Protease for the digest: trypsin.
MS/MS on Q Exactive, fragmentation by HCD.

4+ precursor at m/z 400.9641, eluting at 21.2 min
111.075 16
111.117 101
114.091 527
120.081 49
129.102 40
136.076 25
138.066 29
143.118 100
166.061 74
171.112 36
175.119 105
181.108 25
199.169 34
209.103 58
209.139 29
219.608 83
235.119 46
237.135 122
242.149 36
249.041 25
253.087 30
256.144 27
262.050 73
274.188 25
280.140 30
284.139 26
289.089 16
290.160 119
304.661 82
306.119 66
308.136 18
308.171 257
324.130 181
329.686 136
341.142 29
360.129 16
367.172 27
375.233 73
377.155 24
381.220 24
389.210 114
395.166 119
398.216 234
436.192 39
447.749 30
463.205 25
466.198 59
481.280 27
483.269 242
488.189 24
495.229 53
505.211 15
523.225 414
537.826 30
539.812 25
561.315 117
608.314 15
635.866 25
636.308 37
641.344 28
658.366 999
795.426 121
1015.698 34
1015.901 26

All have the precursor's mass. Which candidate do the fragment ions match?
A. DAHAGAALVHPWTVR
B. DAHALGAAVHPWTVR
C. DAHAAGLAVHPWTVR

Best fit: C

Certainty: 99%
What each peak is: 658.37 = y5, 523.23 = b6, 308.17 = internal AVH, 483.27 = y8(2+), 398.22 = y6(2+), 324.13 = b3, 329.69 = y5(2+), 237.14 = internal VH, 795.43 = y6, 395.17 = b4, 561.32 = y4, 389.21 = y6-H2O(2+), 175.12 = y1, 143.12 = internal GL-CO, 375.23 = y3, 306.12 = b3-H2O, 209.10 = internal AH, 495.23 = a6, 235.12 = internal HP, 636.31 = b7, 242.15 = internal AGL, 171.11 = internal GL, 447.75 = y7(2+), 280.14 = internal AHA, 209.14 = internal VH-CO, 641.34 = y5-NH3, 367.17 = a4, 256.14 = internal PW-CO, 284.14 = internal PW, 274.19 = y2, 539.81 = y9(2+), 181.11 = internal AH-CO, 377.16 = b4-H2O, 608.31 = a7, 505.21 = b6-H2O